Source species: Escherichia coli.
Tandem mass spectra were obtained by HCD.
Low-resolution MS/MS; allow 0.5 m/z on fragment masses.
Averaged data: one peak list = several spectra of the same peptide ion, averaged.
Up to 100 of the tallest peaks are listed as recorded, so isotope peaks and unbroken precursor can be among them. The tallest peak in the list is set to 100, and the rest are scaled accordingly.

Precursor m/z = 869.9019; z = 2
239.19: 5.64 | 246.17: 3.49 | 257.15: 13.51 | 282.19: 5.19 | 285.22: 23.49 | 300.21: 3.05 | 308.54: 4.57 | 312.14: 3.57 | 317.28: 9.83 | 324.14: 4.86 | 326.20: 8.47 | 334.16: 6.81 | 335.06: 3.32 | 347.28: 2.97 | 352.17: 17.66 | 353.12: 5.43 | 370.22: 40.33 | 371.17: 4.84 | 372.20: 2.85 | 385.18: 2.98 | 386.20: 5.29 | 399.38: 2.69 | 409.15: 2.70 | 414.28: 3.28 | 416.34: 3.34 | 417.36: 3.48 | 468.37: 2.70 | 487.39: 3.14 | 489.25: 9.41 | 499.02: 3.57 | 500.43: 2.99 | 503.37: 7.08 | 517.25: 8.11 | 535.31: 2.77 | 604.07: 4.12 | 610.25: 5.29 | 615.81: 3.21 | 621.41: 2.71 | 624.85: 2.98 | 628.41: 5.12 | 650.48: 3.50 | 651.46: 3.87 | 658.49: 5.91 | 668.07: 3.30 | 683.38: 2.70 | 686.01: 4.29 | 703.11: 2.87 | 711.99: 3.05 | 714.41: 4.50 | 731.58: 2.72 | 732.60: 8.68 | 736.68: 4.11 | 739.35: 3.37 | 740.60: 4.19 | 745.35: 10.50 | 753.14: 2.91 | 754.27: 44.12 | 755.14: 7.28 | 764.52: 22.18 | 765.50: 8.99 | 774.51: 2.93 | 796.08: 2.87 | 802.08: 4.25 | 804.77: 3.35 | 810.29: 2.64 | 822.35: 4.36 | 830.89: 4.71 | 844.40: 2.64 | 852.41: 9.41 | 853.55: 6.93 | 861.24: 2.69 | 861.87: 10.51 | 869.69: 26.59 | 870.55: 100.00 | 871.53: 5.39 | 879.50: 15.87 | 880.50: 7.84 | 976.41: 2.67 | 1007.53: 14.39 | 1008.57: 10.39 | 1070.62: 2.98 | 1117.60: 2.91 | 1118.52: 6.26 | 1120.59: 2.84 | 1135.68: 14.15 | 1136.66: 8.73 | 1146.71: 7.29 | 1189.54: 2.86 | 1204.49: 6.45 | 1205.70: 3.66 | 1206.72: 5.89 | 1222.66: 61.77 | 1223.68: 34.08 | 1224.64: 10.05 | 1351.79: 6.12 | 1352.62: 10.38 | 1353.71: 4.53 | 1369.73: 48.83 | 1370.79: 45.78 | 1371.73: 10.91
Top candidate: MTHFSQQDNFSVAAR
Chance of being right: 99%
PTMs: none; Intensity explained: 52%; From protein: Tat proofreading chaperone DmsD (dmsD, P69853); Position in protein: 1-15; Taxon: Escherichia coli
Assigned peaks:
mz,ion
246.17,y2
317.28,y3
416.34,y4
503.37,y5
650.48,y6
764.52,y7
879.50,y8
1007.53,y9
1135.68,y10
1222.66,y11
1369.73,y12
754.27,y13(2+)
370.22,b3
517.25,b4
300.21,y3-NH3
399.38,y4-NH3
1117.60,y10-H2O
1118.52,y10-NH3
1351.79,y12-H2O
1352.62,y12-NH3
352.17,b3-H2O
714.41,b6-H2O
489.25,a4
353.12,b3-H2O iso1
371.17,b3 iso1
765.50,y7 iso1
880.50,y8 iso1
1008.57,y9 iso1
1136.66,y10 iso1
1223.68,y11 iso1
1353.71,y12-NH3 iso1
1370.79,y12 iso1